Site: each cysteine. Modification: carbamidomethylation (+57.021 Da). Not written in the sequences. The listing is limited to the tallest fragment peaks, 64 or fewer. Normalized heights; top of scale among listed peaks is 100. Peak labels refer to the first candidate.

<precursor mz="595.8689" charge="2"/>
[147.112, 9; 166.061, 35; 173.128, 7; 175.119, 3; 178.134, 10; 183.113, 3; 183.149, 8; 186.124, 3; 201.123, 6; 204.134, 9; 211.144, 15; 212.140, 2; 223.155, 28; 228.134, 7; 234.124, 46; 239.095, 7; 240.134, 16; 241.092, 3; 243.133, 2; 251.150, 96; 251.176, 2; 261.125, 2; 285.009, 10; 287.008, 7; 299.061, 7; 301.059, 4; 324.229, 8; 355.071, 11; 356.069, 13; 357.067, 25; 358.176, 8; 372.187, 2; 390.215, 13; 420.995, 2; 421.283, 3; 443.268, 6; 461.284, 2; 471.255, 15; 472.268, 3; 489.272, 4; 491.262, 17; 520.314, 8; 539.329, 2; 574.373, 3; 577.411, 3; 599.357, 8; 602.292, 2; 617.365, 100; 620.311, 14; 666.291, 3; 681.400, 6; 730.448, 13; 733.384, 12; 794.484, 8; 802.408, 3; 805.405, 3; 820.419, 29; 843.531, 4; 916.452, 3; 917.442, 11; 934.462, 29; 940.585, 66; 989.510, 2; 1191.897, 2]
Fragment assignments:
147.112	y1
520.314	y4
617.365	y5
730.448	y6
843.531	y7
940.585	y8
539.329	y9++
251.150	b2
461.284	b4
574.373	b5
223.155	a2
183.149	int(PL-CO)
211.144	int(PL)
261.125	int(PY)
324.229	int(PLL)
358.176	int(PPY)
421.283	int(PLLP)
681.400	int(PLLPPY)
First choice: LHPLLPPYIK (99%)
PTMs: none
Molecular formula: C60H95N13O12
Monoisotopic mass: 1189.7223 Da
Precursor error: +0.8 ppm
Intensity explained: 47%
Protein's organism: Bdellovibrio bacteriovorus
Precursor neutral mass: 1189.723 Da
Order not shown by the fragments: P7-I9

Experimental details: Sample conditions: organism: Bdellovibrio bacteriovorus; material: cells; extract: whole cell extract; method: Q Exactive, HCD, 120 min gradient. The proteins had been digested by trypsin. Tandem mass spectra were obtained by HCD.